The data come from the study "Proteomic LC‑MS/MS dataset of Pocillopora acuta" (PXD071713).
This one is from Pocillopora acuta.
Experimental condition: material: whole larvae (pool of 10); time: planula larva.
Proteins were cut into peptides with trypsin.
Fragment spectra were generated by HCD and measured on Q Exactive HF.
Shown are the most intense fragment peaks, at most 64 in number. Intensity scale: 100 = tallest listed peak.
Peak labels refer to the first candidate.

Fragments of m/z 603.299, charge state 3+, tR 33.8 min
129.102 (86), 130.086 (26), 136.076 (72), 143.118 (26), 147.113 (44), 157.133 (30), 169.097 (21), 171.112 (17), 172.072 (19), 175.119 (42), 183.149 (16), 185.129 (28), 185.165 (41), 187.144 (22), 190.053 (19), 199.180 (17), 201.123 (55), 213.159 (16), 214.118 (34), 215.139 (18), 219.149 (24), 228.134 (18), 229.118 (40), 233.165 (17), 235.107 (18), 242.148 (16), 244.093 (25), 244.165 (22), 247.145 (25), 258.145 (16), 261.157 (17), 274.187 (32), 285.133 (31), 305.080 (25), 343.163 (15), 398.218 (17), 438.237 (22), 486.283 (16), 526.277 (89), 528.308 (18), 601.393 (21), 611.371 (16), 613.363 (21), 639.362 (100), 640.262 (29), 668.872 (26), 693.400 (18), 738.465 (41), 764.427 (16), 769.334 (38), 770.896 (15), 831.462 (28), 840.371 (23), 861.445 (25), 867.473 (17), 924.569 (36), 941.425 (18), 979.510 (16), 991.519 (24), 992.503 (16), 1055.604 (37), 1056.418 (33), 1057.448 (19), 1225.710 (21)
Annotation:
mz,ion
147.11,y1
438.24,y3
769.33,y6
840.37,y7
941.43,y8
285.13,b2
398.22,b3
526.28,b4
639.36,b5
867.47,b7
129.10,y1-H2O
130.09,y1-NH3
258.15,y2-NH3
136.08,Imm-Y
Peptide call: HFLQIIDTAESDYQK
ID confidence: 99%
Also possible: none
Elemental formula: C81H122N20O27
Monoisotopic mass: 1806.8788 Da
Backbone bonds with an ion: 9 of 14
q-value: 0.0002
Precursor neutral mass: 1806.875 Da
Residues whose order the peaks leave open: H1-F2, I6-D7, E10-D12, Y13-Q14
Probable second peptide in the scan: VNENQGLMSVHTLLVR (3+), giving y1 175.12, b2 214.12, y2 274.19, b3 343.16, y6 738.47, y8 924.57, y9 1055.60, y11 1225.71